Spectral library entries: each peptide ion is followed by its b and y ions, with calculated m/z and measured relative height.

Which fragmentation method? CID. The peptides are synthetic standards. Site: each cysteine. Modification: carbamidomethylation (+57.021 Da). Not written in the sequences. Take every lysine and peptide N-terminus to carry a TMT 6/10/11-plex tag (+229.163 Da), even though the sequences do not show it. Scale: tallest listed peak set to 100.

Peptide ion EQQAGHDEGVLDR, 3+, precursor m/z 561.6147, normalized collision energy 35
[175.119 20] "y1"
[290.146 4] "y2"
[344.685 2] "y6++"
[359.213 11] "b1"
[403.230 12] "y3"
[440.727 35] "b6++"
[470.728 58] "y8++"
[487.271 13] "b2"
[498.241 100] "b7++"
[499.239 32] "y9++"
[502.298 10] "y4"
[534.757 21] "y10++"
[591.273 40] "b9++"
[598.786 2] "y11++"
[615.330 32] "b3"
[640.807 35] "b10++"
[662.816 8] "y12++"
[686.367 37] "b4"
[688.362 56] "y6"
[697.349 11] "b11++"
[743.389 75] "b5"
[754.863 66] "b12++"
[803.389 73] "y7"
[880.447 4] "b6"
[940.448 8] "y8"
[995.474 2] "b7"
[997.470 11] "y9"
[1068.507 3] "y10"

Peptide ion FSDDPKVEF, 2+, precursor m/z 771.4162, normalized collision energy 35
[377.239 4] "b1"
[464.271 2] "b2"
[482.271 1] "y6++"
[574.821 9] "b6++"
[579.298 33] "b3"
[624.355 13] "b7++"
[688.877 31] "b8++"
[694.325 100] "b4"
[848.508 97] "y5"
[963.535 22] "y6"
[1078.562 1] "y7"
[1165.594 4] "y8"

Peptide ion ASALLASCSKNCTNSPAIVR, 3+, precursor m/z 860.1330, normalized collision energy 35
[301.207 29] "b1"
[378.722 7] "y7++"
[388.239 21] "b2"
[458.309 14] "y4"
[459.276 36] "b3"
[555.361 29] "y5"
[566.282 7] "y10++"
[572.361 71] "b4"
[642.393 29] "y6"
[685.445 79] "b5"
[724.421 71] "b10++"
[744.911 21] "y11++"
[756.436 86] "y7"
[781.442 93] "b11++"
[788.427 79] "y12++"
[843.514 57] "b7"
[911.959 100] "y14++"
[947.477 64] "y15++"
[969.003 36] "b14++"
[1003.544 79] "b8"
[1004.019 57] "y16++"
[1012.519 71] "b15++"
[1017.515 29] "y9"
[1060.561 64] "y17++"
[1061.045 29] "b16++"
[1090.576 14] "b9"
[1096.080 71] "y18++"
[1096.564 64] "b17++"
[1131.557 50] "y10"
[1139.596 100] "y19++"
[1153.106 29] "b18++"
[1202.640 57] "b19++"
[1561.877 14] "b11"

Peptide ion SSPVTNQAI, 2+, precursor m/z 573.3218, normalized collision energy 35
[203.139 10] "y2"
[404.234 20] "b2"
[445.241 20] "y4"
[546.288 60] "y5"
[600.355 100] "b4"
[701.403 40] "b5"
[742.409 20] "y7"
[815.446 30] "b6"
[943.505 40] "b7"
[1014.542 10] "b8"

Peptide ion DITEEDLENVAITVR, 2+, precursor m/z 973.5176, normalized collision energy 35
[345.197 29] "b1"
[375.235 6] "y3"
[458.281 18] "b2"
[488.319 4] "y4"
[559.329 24] "b3"
[658.425 7] "y6"
[688.371 31] "b4"
[772.468 32] "y7"
[801.423 32] "y14++"
[817.414 23] "b5"
[901.510 17] "y8"
[932.441 100] "b6"
[1014.594 87] "y9"
[1045.525 22] "b7"
[1129.621 27] "y10"
[1174.568 26] "b8"
[1258.664 27] "y11"
[1288.611 17] "b9"
[1387.679 30] "b10"
[1458.716 13] "b11"
[1488.754 32] "y13"
[1571.800 10] "b12"
[1601.838 18] "y14"
[1672.848 2] "b13"
[1771.916 3] "b14"

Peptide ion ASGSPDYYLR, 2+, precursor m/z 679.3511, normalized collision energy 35
[301.207 7] "b1"
[388.239 4] "b2"
[445.261 3] "b3"
[451.266 2] "y3"
[532.293 12] "b4"
[614.330 100] "y4"
[629.346 2] "b5"
[744.373 89] "b6"
[826.409 7] "y6"
[907.436 13] "b7"
[913.441 2] "y7"
[970.463 4] "y8"
[1057.495 10] "y9"
[1070.499 12] "b8"
[1183.583 6] "b9"

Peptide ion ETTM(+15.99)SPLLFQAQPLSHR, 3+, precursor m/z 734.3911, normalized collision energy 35
[312.178 4] "y2"
[359.213 2] "b1"
[399.210 11] "y3"
[460.260 11] "b2"
[468.754 2] "y8++"
[512.294 4] "y4"
[542.288 13] "y9++"
[561.308 9] "b3"
[598.830 7] "y10++"
[609.347 100] "y5"
[703.899 11] "y12++"
[708.344 13] "b4"
[737.405 9] "y6"
[795.376 29] "b5"
[808.442 53] "y7"
[936.501 31] "y8"
[1005.512 51] "b7"
[1014.027 7] "b16++"
[1083.569 29] "y9"
[1118.596 33] "b8"
[1196.653 7] "y10"
[1265.665 11] "b9"
[1464.761 2] "b11"

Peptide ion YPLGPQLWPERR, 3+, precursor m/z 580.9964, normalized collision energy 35
[166.114 20] "y2++"
[175.119 8] "y1"
[230.635 19] "y3++"
[279.161 9] "y4++"
[331.220 10] "y2"
[372.201 15] "y5++"
[393.234 33] "b1"
[428.743 8] "y6++"
[460.263 1] "y3"
[490.286 4] "b2"
[541.299 17] "y8++"
[557.315 55] "y4"
[569.809 14] "y9++"
[603.370 31] "b3"
[626.352 2] "y10++"
[660.392 55] "b4"
[674.878 100] "y11++"
[743.395 12] "y5"
[757.445 3] "b5"
[783.935 57] "b11++"
[856.479 3] "y6"
[885.503 27] "b6"
[984.537 1] "y7"
[998.587 27] "b7"
[1184.667 9] "b8"
[1410.762 35] "b10"

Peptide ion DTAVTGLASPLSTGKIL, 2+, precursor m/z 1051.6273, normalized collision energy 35
[345.197 15] "b1"
[446.245 19] "b2"
[517.282 49] "b3"
[572.861 1] "y9++"
[602.444 5] "y3"
[616.350 61] "b4"
[659.465 19] "y4"
[717.398 35] "b5"
[760.513 17] "y5"
[774.419 52] "b6"
[847.545 30] "y6"
[887.504 88] "b7"
[929.538 72] "b15++"
[958.541 100] "b8"
[960.629 8] "y7"
[986.080 56] "b16++"
[1057.682 92] "y8"
[1142.625 3] "b10"
[1144.714 89] "y9"
[1215.751 77] "y10"
[1255.710 16] "b11"
[1328.835 17] "y11"
[1342.742 6] "b12"
[1385.857 49] "y12"
[1443.789 3] "b13"
[1486.904 61] "y13"
[1500.811 2] "b14"
[1585.973 15] "y14"
[1657.010 7] "y15"
[1758.057 11] "y16"